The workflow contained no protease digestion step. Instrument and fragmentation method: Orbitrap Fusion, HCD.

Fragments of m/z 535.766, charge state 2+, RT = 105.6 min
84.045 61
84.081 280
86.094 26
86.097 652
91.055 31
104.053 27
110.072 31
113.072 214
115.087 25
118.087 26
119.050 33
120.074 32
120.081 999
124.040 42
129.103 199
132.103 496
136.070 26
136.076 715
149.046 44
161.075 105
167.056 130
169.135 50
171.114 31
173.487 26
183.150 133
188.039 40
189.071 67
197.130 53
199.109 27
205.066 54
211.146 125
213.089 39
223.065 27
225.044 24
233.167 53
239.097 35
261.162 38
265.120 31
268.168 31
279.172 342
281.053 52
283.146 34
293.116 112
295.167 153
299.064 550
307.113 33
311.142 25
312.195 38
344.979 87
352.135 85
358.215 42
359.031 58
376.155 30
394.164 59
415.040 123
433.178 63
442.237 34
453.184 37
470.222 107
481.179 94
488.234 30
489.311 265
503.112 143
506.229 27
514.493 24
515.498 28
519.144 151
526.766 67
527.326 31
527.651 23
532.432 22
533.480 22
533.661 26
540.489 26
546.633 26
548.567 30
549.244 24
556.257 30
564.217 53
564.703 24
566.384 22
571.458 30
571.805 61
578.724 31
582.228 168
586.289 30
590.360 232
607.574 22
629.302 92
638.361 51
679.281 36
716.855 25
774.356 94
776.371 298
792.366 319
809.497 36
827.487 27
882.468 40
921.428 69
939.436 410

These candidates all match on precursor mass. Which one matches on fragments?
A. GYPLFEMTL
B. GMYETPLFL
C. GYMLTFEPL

GMYETPLFL (B). b and y ions matched to peaks: 2 for A, 12 for B and 3 for C.

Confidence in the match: 0.99
Fragment assignments: 84.045 -> immonium E-H2O | 86.097 -> immonium L/I | 104.053 -> immonium M | 120.081 -> immonium F | 132.103 -> y1 | 136.076 -> immonium Y | 161.075 -> a2 | 171.114 -> int(TP-CO) | 183.150 -> int(PL-CO) | 189.071 -> b2 | 199.109 -> int(TP) | 211.146 -> int(PL) | 261.162 -> y2-H2O | 265.120 -> int(YE-CO) | 279.172 -> y2 | 293.116 -> int(YE) | 312.195 -> int(TPL) | 352.135 -> b3 | 358.215 -> int(PLF) | 376.155 -> int(YET-H2O) | 394.164 -> int(YET) | 453.184 -> a4 | 481.179 -> b4 | 489.311 -> y4 | 526.766 -> prec-H2O 2+ | 564.217 -> b5-H2O | 582.228 -> b5 | 590.360 -> y5 | 679.281 -> b6 | 774.356 -> b7-H2O | 792.366 -> b7 | 882.468 -> y7 | 921.428 -> b8-H2O | 939.436 -> b8